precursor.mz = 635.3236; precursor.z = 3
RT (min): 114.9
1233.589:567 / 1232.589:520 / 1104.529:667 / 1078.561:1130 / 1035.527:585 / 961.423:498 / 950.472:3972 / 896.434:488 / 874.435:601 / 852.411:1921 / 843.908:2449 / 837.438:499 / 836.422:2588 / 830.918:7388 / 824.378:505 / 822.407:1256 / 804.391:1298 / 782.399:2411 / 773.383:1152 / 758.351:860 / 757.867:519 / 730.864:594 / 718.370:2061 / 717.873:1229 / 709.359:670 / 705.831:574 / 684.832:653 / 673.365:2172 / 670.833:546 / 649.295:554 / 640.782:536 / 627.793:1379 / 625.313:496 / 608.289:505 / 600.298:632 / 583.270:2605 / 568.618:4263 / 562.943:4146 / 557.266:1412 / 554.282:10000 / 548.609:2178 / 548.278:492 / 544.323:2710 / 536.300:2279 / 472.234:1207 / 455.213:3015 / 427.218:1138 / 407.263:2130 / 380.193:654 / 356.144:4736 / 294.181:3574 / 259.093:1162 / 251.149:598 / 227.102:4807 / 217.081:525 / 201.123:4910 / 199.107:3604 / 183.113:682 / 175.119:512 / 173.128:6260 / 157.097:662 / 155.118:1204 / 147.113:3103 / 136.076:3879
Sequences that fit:
  (carb)-LSPEEVQKNYEHLFK, very high
PTMs: carbamylation on the N-terminus
Calculated monoisotopic mass: 1902.9476 Da
Matched intensity: 52%
Bond coverage: 12 of 14
Taxon: Homo sapiens
Observed mass: 1902.949 Da
Residues whose order the peaks leave open: E5-Q7
Identified fragments: 136.076 imm Y; 147.113 y1; 157.097 b1; 294.181 y2; 356.144 int. PEE; 380.193 int. EHL; 407.263 y3; 455.213 int. PEEV; 544.323 y4; 554.282 y13+++; 583.270 int. PEEVQ; 673.365 y5; 709.359 y11-NH3++; 717.873 y11++; 718.370 y11++ isotope; 773.383 y12-H2O++; 782.399 y12++; 822.407 y13-NH3++; 830.918 y13++; 836.422 y6; 874.435 y14++; 950.472 y7; 1078.561 y8

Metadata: The origin of the sample is Homo sapiens. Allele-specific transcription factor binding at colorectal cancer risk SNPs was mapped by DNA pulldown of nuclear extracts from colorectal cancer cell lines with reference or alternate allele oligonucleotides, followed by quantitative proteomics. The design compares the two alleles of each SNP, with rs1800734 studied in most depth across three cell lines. The sample: strain: LoVo. The enzyme used for digestion was trypsin. These are HCD spectra.